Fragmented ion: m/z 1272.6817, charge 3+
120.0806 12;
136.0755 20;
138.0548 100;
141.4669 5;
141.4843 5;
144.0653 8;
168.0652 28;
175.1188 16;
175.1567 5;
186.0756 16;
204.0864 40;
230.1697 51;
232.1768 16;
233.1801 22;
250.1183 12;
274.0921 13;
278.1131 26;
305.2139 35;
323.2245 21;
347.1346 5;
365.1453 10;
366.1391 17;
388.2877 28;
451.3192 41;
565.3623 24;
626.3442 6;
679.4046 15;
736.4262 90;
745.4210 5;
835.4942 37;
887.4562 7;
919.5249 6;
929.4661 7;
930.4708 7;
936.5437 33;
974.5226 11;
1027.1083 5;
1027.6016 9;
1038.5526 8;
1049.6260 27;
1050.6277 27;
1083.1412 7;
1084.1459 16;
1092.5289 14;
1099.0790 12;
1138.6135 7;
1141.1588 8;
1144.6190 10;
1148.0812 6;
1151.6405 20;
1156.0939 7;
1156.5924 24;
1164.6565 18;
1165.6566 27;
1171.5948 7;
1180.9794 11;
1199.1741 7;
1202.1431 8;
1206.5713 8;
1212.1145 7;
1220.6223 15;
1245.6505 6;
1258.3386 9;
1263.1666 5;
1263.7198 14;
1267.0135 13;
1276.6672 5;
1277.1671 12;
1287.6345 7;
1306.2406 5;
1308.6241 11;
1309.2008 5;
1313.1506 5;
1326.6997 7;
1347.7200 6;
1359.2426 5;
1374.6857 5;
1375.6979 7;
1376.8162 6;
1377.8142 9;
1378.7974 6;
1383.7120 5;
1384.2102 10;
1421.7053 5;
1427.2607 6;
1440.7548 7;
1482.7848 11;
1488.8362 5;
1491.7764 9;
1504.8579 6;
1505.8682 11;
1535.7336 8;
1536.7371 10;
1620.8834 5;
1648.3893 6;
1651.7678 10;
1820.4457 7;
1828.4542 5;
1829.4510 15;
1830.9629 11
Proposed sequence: (+304.21)-NYSPYYNTIDDLK(+304.21)DQIVDLTVGNNK(+304.21) picked at isotope +1
Posterior probability: 0.75
Close rivals: (+304.21)-NYSPYYNTIDDLK(+304.21)DQ(+0.98)IVDLTVGNNK(+304.21) (prob. 0.05); (+304.21)-NYSPYYN(+0.98)TIDDLK(+304.21)DQIVDLTVGNNK(+304.21) (prob. 0.05); something else (prob. 0.15)
Organism: Homo sapiens
Observed mass: 3815.023 Da (M+1 peak)
Peak assignments for the leading candidate: 451.3192 y1; 565.3623 y2; 679.4046 y3; 736.4262 y4; 835.4942 y5; 936.5437 y6; 1049.6260 y7; 1164.6565 y8; 1263.7198 y9; 1376.8162 y10; 1504.8579 y11; 1083.1412 y14++; 929.4661 b5; 1092.5289 b6; 1206.5713 b7; 1535.7336 b10; 1156.0939 b14++; 1276.6672 b16++; 1383.7120 b18++; 919.5249 y6-NH3; 136.0755 immonium Y; 305.2139 whole tag; 930.4708 b5 13C; 1050.6277 y7 13C; 1156.5924 b14++ 13C; 1165.6566 y8 13C; 1277.1671 b16++ 13C; 1377.8142 y10 13C; 1384.2102 b18++ 13C; 1505.8682 y11 13C; 1536.7371 b10 13C

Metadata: Material from Homo sapiens was analysed. Peptides were produced with trypsin as the protease. The instrument was Orbitrap Exploris 480, and the fragmentation method was HCD.